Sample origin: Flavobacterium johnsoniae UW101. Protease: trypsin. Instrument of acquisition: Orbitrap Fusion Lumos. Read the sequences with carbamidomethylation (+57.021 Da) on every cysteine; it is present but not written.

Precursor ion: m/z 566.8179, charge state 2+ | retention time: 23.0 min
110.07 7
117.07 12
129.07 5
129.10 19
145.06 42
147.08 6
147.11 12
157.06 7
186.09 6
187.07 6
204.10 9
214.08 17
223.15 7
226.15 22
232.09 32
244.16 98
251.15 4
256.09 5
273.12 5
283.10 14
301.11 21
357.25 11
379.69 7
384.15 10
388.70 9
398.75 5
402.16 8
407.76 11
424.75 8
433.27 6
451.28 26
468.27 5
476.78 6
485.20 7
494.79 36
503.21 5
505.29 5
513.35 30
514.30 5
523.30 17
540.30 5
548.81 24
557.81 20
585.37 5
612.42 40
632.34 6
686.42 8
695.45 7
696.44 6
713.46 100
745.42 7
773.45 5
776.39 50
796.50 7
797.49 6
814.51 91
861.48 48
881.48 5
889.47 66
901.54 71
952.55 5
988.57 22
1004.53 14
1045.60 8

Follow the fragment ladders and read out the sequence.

Precursor at m/z 566.8179 and 2+, hence neutral mass 1131.621 Da.

Here is the y series, read from the C-terminus and starting from water plus a proton (19.018):
y1 147.11: +128.09 = K
y2 244.16: +97.05 = P
y3 357.25: +113.09 = L/I
y4 513.35: +156.10 = R
y5 612.42: +99.07 = V
y6 713.46: +101.04 = T
y7 814.51: +101.05 = T
y8 901.54: +87.03 = S
y9 988.57: +87.03 = S
y10 1045.60: +57.03 = G
Interval from the last y ion to the full peptide (MH+): 87.03 = S

Starting from a proton (1.007), the b series reads from the N-terminus:
b2 145.06: +144.05 = possibly G + S (order not shown)
b3 232.09: +87.03 = S
b ion 776.39: +544.30 = unidentified residues
b ion 889.47: +113.08 = L/I
From the last b ion to the whole peptide (MH+, less water): 225.15 = possibly K + P (order not shown)

Peptide matched to the spectrum: SGSSTTVRIPK, computed mass 1131.625 Da. These steps cannot tell L from I.

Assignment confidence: 99%
Marked peaks:
117.07: a2
129.10: y1-H2O
145.06: b2
147.11: y1
204.10: a3
214.08: b3-H2O
226.15: y2-H2O
232.09: b3
244.16: y2
301.11: b4-H2O
357.25: y3
379.69: b8-H2O 2+
388.70: b8 2+
398.75: y7-H2O 2+
402.16: b5-H2O
407.76: y7 2+
451.28: y8 2+
494.79: y9 2+
503.21: b6-H2O
513.35: y4
514.30: y10-H2O 2+
523.30: y10 2+
557.81: parent-H2O 2+
612.42: y5
695.45: y6-H2O
696.44: y6-NH3
713.46: y6
776.39: b8
796.50: y7-H2O
797.49: y7-NH3
814.51: y7
861.48: a9
889.47: b9
901.54: y8
988.57: y9
1045.60: y10